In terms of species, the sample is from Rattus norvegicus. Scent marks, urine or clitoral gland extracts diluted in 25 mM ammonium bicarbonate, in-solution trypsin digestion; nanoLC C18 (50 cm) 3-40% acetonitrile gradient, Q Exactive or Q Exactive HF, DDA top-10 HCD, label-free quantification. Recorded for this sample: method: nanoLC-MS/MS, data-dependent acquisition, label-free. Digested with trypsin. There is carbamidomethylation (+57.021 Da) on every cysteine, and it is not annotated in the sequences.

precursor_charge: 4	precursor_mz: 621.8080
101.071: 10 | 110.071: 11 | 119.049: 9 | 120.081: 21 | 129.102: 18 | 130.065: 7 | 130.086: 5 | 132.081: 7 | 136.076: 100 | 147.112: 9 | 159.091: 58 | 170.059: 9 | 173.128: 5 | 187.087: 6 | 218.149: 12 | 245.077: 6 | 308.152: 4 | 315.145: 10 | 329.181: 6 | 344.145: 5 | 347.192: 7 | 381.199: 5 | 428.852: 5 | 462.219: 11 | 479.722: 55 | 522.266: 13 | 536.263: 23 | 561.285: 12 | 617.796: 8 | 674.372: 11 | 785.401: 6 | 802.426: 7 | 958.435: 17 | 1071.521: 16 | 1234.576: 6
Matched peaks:
ion	m/z
y1	147.112
y2	218.149
y3	347.192
y4	462.219
y5	561.285
y6	674.372
y7	802.426
b3	381.199
b5^2	308.152
b8	958.435
b8^2	479.722
b9	1071.521
b9^2	536.263
b10	1234.576
b10^2	617.796
y1-H2O	129.102
y1-NH3	130.086
y3-H2O	329.181
y7-NH3	785.401
DE internal	245.077
WQ internal	315.145
LDD internal	344.145
imm Q	101.071
imm H	110.071
imm F	120.081
imm Y	136.076
imm W	159.091
Peptide: RSHFSLDDLYVYWQIVDEAK (confidence 99%)
Modified residues: none
Elemental formula: C115H166N28O34
Calculated monoisotopic mass: 2483.2121 Da
Error: -3.7 ppm
Explained intensity: 89%
Neutral mass: 2483.203 Da
Order not shown by the fragments: R1-H3, F4-S5, L6-D8, V11-W13